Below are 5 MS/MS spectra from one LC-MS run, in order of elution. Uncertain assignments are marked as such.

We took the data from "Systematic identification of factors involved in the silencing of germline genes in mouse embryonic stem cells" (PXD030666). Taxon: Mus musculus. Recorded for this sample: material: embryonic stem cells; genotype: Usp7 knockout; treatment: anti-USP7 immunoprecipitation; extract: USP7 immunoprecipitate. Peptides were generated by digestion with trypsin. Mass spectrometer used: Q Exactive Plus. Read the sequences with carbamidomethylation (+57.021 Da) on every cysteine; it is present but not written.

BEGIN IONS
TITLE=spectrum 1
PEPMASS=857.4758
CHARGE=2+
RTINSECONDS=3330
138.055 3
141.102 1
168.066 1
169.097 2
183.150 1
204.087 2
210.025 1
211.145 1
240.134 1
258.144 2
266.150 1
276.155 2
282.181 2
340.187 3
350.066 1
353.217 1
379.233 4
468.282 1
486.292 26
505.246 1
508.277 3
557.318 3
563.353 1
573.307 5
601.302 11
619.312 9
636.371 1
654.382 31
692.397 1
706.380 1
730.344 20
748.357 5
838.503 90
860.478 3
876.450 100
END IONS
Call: unassigned

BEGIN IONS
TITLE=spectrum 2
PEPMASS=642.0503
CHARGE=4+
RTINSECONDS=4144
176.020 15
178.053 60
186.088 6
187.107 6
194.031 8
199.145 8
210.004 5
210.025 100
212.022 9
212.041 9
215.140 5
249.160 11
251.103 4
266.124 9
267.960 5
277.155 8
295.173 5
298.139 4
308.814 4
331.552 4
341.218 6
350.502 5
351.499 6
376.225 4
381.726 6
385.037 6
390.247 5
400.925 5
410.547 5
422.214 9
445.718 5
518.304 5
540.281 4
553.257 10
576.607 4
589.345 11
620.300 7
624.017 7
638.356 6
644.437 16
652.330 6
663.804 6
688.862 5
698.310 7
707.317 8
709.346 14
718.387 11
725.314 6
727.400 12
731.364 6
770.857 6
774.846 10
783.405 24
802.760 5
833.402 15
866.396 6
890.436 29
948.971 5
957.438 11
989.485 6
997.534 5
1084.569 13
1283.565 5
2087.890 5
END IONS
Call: HQGVMVGM[+15.9949]GQK[+42.0106]DSYVGDEAQSKR (confident)
Fragment annotation: 390.247 is y3, 518.304 is y4, 589.345 is y5, 295.173 is y5++, 718.387 is y6, 833.402 is y7, 890.436 is y8, 445.718 is y8++, 989.485 is y9, 620.300 is y11++, 957.438 is y17++, 266.124 is b2, 422.214 is b4, 553.257 is b5, 652.330 is b6, 709.346 is b7, 663.804 is b12++, 707.317 is b13++, 698.310 is b13-H2O++

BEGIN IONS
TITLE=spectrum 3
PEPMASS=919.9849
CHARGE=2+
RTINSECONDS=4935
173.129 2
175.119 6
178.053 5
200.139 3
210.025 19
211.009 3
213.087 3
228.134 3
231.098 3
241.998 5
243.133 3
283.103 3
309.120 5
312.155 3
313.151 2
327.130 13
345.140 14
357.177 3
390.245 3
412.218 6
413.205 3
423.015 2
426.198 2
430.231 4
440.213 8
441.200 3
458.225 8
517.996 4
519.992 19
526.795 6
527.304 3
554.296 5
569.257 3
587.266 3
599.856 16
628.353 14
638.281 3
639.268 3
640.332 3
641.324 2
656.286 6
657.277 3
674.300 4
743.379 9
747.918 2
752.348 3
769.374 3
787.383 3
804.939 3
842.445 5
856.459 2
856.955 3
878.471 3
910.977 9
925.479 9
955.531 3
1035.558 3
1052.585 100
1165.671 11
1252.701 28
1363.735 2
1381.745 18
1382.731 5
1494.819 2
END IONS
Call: ETNLESLPLVDTHSKR (confident)
Fragment annotation: 175.119 is y1, 390.245 is y3, 527.304 is y4, 628.353 is y5, 743.379 is y6, 842.445 is y7, 955.531 is y8, 1052.585 is y9, 526.795 is y9++, 1165.671 is y10, 1252.701 is y11, 1381.745 is y12, 1494.819 is y13, 747.918 is y13++, 804.939 is y14++, 231.098 is b2, 345.140 is b3, 458.225 is b4, 587.266 is b5, 674.300 is b6, 787.383 is b7, 1035.558 is y9-NH3, 1363.735 is y12-H2O, 213.087 is b2-H2O, 327.130 is b3-H2O, 440.213 is b4-H2O, 441.200 is b4-NH3, 569.257 is b5-H2O, 656.286 is b6-H2O, 657.277 is b6-NH3, 769.374 is b7-H2O, 430.231 is a4, 910.977 is parent-H2O++, 200.139 is internal-NL-CO, 228.134 is internal-NL, 243.133 is internal-LE, 357.177 is internal-NLE

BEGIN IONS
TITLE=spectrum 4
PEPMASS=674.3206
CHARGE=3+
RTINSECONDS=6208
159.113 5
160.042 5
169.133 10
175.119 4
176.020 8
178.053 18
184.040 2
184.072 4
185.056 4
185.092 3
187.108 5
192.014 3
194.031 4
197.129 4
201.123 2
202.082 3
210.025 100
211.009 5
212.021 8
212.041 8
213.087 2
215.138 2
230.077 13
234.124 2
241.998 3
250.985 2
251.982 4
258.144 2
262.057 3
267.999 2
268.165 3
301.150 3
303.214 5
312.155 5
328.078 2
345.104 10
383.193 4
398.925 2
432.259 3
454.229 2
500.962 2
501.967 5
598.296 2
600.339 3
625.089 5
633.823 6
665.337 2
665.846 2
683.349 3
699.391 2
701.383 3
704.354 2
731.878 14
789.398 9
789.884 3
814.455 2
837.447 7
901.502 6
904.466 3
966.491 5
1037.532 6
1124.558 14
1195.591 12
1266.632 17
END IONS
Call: NDDVDPVAASAEYELEKR (confident)
Fragment annotation: 175.119 is y1, 303.214 is y2, 432.259 is y3, 837.447 is y6, 966.491 is y7, 1037.532 is y8, 1124.558 is y9, 1195.591 is y10, 598.296 is y10++, 1266.632 is y11, 633.823 is y11++, 683.349 is y12++, 731.878 is y13++, 789.398 is y14++, 230.077 is b2, 345.104 is b3, 328.078 is b3-NH3, 202.082 is a2, 268.165 is internal-PVA, 312.155 is internal-VDP, 383.193 is internal-DPVA
Likely interfering peptide: SVNFSLTPNEIK, 2+, precursor 674.86. Ions: 187.108 is b2, 301.150 is b3, 600.339 is y5, 701.383 is y6, 901.502 is y8

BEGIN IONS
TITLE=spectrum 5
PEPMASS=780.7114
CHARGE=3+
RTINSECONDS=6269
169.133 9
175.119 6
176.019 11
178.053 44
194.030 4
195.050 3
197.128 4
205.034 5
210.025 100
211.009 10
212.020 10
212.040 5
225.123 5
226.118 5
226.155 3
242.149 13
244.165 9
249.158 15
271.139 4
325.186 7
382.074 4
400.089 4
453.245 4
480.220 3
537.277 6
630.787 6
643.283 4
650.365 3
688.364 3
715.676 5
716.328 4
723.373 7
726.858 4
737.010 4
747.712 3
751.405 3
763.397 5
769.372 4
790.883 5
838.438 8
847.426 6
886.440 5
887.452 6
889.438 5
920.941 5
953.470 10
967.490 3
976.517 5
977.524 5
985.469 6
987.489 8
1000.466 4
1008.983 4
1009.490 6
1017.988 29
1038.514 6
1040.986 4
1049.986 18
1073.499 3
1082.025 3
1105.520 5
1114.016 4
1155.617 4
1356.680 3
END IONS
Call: LQEEM[+15.9949]LQREEAESTLQSFR (confident)
Fragment annotation: 175.119 is y1, 537.277 is y4, 650.365 is y5, 751.405 is y6, 838.438 is y7, 967.490 is y8, 1038.514 is y9, 726.858 is y12++, 790.883 is y13++, 847.426 is y14++, 920.941 is y15++, 985.469 is y16++, 1049.986 is y17++, 1114.016 is y18++, 242.149 is b2, 953.470 is y16-CH4SO++, 1017.988 is y17-CH4SO++, 1040.986 is y17-H2O++, 1105.520 is y18-NH3++, 225.123 is b2-NH3, 643.283 is b10-NH3++
Likely interfering peptide: YIPVQQGPVGVNVTYGGDHIPK, 3+, precursor 780.08. Ions: 244.165 is y2, 723.373 is y7, 886.440 is y8, 987.489 is y9, 1356.680 is y13